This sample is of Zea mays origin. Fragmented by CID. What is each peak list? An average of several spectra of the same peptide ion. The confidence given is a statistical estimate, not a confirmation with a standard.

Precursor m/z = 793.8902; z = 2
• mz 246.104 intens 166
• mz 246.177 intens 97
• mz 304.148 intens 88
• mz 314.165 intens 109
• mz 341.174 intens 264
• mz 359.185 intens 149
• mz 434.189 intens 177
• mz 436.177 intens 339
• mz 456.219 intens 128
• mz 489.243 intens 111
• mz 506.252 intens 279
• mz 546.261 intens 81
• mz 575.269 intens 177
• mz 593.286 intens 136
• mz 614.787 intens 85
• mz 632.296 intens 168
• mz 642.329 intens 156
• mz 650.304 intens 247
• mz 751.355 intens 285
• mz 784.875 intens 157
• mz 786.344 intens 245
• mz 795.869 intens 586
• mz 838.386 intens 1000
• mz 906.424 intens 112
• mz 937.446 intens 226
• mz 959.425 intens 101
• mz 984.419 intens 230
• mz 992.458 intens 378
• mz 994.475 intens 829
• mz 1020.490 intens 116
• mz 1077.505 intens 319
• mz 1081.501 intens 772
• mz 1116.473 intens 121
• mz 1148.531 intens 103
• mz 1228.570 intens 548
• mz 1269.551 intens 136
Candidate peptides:
#1 SASIFSGVSTTIC[Carbamidomethyl]EK (very high, 99%)
Chemical formula: C67H111N17O25S
Monoisotopic mass: 1585.7658 Da
Intensity explained: 64%
Bonds covered: 9 of 14
Order taken from the database: S1-S3, T11-I12, C13-K15
Peak labels: 246.10 is b3, 341.17 is b4-H2O, 359.19 is b4, 436.18 is y3, 506.25 is b5, 575.27 is b6-H2O, 593.29 is b6, 614.79 is y11++, 632.30 is b7-H2O, 650.30 is b7, 751.36 is y6, 784.88 is p-H2O++, 838.39 is y7, 937.45 is b10, 994.48 is y9, 1020.49 is b11-H2O, 1081.50 is y10, 1228.57 is y11